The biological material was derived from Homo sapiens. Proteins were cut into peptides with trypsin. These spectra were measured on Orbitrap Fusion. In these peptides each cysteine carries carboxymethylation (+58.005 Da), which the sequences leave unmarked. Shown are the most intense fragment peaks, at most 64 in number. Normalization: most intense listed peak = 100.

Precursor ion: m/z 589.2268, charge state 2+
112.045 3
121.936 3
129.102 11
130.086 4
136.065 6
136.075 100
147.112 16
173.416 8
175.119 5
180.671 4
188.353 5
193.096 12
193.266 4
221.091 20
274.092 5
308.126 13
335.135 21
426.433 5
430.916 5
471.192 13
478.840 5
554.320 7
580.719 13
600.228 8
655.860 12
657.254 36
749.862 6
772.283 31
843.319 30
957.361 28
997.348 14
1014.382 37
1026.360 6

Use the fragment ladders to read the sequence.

Converting the precursor at m/z 589.2268 (2+) to neutral mass gives 1176.439 Da.

Reading from the C-terminal end, the y series starts at water plus a proton (19.018):
y1 147.112: +128.094 = K
y2 308.126: +161.014 = C(+58.01)
y3 471.192: +163.066 = Y
y4 600.228: +129.036 = E
y5 657.254: +57.026 = G
y6 772.283: +115.029 = D
y7 843.319: +71.036 = A
y8 957.361: +114.042 = N
y9 1014.382: +57.021 = G
Remaining mass between the last y ion and MH+: 163.06 = Y

We read the b series from the N-terminus, starting from a proton (1.007):
b2 221.091: +220.084 = possibly G + Y
b3 335.135: +114.044 = N

The spectrum matches YGNADGEYCK, whose calculated mass is 1176.439 Da.

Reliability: 99%
Annotation: 129.10 (y1-H2O) | 130.09 (y1-NH3) | 136.08 (imm(Y)) | 147.11 (y1) | 193.10 (a2) | 221.09 (b2) | 308.13 (y2) | 335.14 (b3) | 471.19 (y3) | 580.72 (p-NH3 2+) | 600.23 (y4) | 657.25 (y5) | 772.28 (y6) | 843.32 (y7) | 957.36 (y8) | 997.35 (y9-NH3) | 1014.38 (y9)